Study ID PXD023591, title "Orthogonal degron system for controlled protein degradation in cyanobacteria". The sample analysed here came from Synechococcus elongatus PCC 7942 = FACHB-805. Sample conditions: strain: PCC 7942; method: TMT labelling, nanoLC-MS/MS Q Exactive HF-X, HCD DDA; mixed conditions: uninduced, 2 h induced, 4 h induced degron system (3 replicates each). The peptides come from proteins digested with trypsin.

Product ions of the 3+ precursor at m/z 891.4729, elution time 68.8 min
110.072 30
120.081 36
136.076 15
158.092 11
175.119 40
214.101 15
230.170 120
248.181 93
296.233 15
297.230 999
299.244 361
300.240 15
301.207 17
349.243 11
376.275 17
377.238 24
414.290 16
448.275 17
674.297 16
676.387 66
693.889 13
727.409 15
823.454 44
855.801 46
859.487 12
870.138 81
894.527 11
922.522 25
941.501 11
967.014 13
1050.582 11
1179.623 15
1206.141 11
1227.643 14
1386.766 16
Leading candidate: (tmt)-FALDFVQEC(cam)GAGK(tmt)PVM(ox)TATR (0.90)
Chemical formula: C112[13C]8H192N28[15N]2O34S2
Precursor mass error: +3.8 ppm
Explained intensity: 24%
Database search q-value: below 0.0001
Explained peaks:
- 175.119: y1
- 377.238: b1
- 448.275: b2
- 676.387: b4
- 823.454: b5
- 922.522: b6
- 1050.582: b7
- 1179.623: b8
- 941.501: b13(2+)
- 158.092: y1-NH3
- 727.409: y7-CH4SO
- 349.243: a1
- 894.527: a6
- 870.138: prec-CH4SO(3+)
- 120.081: Imm-F
- 230.170: cleaved tag